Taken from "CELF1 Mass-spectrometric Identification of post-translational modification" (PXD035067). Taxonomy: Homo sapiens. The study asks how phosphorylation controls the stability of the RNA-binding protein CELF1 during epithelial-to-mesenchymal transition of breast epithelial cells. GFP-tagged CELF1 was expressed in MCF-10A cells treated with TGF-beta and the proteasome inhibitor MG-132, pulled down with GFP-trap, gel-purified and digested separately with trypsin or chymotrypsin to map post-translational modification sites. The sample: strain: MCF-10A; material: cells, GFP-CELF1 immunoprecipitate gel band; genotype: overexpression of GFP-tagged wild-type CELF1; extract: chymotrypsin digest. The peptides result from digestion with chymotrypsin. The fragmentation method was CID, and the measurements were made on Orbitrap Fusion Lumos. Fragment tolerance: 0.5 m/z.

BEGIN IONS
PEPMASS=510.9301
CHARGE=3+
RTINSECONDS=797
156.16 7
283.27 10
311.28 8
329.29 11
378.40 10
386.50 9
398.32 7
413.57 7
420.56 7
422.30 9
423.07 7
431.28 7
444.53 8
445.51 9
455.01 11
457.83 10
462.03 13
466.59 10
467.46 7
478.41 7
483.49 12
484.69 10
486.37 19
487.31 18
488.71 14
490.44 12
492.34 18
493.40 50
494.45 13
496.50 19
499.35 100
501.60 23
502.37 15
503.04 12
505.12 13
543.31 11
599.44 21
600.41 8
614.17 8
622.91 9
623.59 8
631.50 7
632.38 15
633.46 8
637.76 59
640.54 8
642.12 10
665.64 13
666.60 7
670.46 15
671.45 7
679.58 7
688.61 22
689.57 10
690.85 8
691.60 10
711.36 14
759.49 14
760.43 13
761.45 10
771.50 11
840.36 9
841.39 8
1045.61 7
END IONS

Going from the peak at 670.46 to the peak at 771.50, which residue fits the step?
Here the gap is 101.04, a match for threonine (T) with its residue mass of 101.05.

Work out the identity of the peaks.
[(688.61, "b13^2+"), (599.44, "y5"), (486.37, "y4"), (670.46, "y6"), (632.38, "b6"), (505.12, "parent-H2O^3+"), (771.50, "y7"), (543.31, "b5-H2O"), (457.83, "b9-H2O^2+"), (386.50, "y7^2+"), (422.30, "b8-H2O^2+"), (622.91, "b12^2+"), (600.41, "y5 M+1"), (633.46, "b6 M+1"), (1045.61, "b10"), (156.16, "y1"), (679.58, "b13-H2O^2+"), (431.28, "b8^2+"), (671.45, "y6 M+1")]

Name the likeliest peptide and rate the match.
TTRAMAQTAIKAMH
P(correct): 99%

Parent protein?
CUGBP Elav-like family member 1 (CELF1, Q92879), residues 156 to 169.